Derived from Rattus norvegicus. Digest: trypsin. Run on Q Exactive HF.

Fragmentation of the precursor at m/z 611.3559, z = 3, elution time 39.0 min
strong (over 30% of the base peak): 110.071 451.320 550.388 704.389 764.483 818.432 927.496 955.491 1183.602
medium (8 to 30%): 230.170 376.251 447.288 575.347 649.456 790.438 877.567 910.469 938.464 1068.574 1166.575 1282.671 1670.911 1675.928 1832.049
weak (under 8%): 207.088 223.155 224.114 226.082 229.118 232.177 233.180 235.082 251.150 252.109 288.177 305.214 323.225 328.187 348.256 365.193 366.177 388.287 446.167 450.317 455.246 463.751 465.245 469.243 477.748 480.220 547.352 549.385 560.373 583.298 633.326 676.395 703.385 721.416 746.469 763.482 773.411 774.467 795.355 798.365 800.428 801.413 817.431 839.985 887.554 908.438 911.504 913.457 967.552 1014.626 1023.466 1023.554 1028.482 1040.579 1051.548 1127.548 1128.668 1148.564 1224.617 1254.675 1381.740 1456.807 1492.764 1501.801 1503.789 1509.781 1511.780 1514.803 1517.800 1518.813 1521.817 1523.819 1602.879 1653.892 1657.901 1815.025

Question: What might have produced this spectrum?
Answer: {"(tmtpro)-AAQENHIDVVK(tmtpro)": "99%"}

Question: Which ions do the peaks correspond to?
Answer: 110.071: Imm-H; 223.155: int. HI-CO; 224.114: int. NH-CO; 229.118: int. ID; 251.150: int. HI; 252.109: int. NH; 305.214: tag ion; 328.187: int. IDV; 348.256: a1; 365.193: int. NHI; 366.177: int. HID; 376.251: b1; 447.288: b2; 451.320: y1; 465.245: int. HIDV; 469.243: b6-H2O^2+; 480.220: int. NHID; 547.352: a3; 550.388: y2; 575.347: b3; 583.298: b8-H2O^2+; 633.326: b9-NH3^2+; 649.456: y3; 676.395: a4; 704.389: b4; 746.469: y4-H2O; 764.483: y4; 790.438: a5; 800.428: b5-H2O; 801.413: b5-NH3; 818.432: b5; 877.567: y5; 927.496: a6; 938.464: b6-NH3; 955.491: b6; 1014.626: y6; 1040.579: a7; 1051.548: b7-NH3; 1068.574: b7; 1128.668: y7; 1166.575: b8-NH3; 1183.602: b8; 1254.675: a9; 1282.671: b9; 1381.740: b10; 1456.807: y10; 1832.049: prec

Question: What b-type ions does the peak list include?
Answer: b1, b2, b3, b4, b5, b6, b7, b8, b9 and b10.